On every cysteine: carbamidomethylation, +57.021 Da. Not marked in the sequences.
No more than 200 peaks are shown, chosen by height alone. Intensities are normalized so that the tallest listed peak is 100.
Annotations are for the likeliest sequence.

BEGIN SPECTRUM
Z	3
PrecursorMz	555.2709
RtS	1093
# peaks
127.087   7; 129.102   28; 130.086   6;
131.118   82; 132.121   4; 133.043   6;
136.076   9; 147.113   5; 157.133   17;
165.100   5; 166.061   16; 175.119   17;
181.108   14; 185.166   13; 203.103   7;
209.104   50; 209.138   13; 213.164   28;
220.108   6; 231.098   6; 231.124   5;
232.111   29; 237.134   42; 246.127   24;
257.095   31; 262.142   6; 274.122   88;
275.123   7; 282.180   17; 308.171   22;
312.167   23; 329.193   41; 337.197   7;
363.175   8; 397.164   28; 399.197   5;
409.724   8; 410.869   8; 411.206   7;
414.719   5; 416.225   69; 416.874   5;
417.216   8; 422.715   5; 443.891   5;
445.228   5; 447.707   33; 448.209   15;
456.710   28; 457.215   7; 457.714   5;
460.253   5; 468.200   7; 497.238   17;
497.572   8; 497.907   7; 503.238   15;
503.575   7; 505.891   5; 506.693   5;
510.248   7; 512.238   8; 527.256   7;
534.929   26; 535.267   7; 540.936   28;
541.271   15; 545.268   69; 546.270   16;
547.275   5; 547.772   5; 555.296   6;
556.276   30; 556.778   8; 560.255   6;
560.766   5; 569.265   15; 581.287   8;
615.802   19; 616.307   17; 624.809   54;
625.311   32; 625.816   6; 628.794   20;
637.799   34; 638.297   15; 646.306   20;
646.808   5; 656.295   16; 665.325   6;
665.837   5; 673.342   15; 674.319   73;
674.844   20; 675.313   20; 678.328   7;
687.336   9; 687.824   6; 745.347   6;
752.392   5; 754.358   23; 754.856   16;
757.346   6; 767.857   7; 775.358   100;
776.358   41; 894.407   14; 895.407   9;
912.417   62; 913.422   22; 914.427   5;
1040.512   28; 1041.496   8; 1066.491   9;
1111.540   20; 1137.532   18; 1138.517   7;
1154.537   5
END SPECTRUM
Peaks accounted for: [(775.358, "y7"), (274.122, "b2"), (416.225, "y4"), (545.268, "y5"), (912.417, "y8"), (209.104, "internal-HA"), (237.134, "internal-VH"), (329.193, "y3"), (776.358, "y7+i"), (637.799, "y11-NH3²⁺"), (447.707, "y8-H2O²⁺"), (456.710, "y8²⁺"), (397.164, "internal-CVH"), (246.127, "a2"), (312.167, "y3-NH3"), (308.171, "internal-VHA"), (913.422, "y8+i"), (646.306, "y11²⁺"), (1137.532, "y10-NH3"), (175.119, "y1"), (656.295, "y6-H2O"), (546.270, "y5+i"), (638.297, "y11-NH3²⁺+i"), (569.265, "y10-NH3²⁺"), (448.209, "y8-H2O²⁺+i"), (894.407, "y8-H2O"), (181.108, "internal-HA-CO"), (209.138, "internal-VH-CO"), (1066.491, "y9-NH3"), (895.407, "y8-H2O+i"), (687.336, "y12-NH3²⁺"), (581.287, "b5"), (275.123, "b2+i"), (203.103, "internal-TE-CO"), (457.215, "y8²⁺+i"), (468.200, "internal-CVHA"), (527.256, "y5-H2O"), (510.248, "b4"), (133.043, "Imm-C(cam)"), (757.346, "y7-H2O"), (231.098, "internal-TE"), (745.347, "b13²⁺"), (445.228, "b7²⁺"), (646.808, "y11²⁺+i"), (752.392, "b6"), (914.427, "y8+2i"), (547.275, "y5+2i"), (399.197, "y4-NH3"), (457.714, "y8²⁺+2i"), (165.100, "y3²⁺")]
Peptide matches: {"LCVHAK[Carbamyl]HTEESPGR": 0.85}
Calculated monoisotopic mass: 1662.7896 Da; Precursor mass error: +0.7 ppm; Matched intensity: 52%; Bonds covered: 10 of 13; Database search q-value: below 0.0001; Protein's organism: Dreissena polymorpha; Observed mass: 1662.791 Da; Residues whose order the peaks leave open: L1-C2, T8-E9, P12-G13

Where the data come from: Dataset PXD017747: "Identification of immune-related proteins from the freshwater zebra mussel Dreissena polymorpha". The biological source of the sample is Dreissena polymorpha. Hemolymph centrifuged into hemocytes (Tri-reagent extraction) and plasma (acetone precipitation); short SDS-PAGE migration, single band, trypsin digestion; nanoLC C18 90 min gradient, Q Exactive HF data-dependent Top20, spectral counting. The digest was prepared with trypsin. The experiment used Q Exactive HF as its mass spectrometer.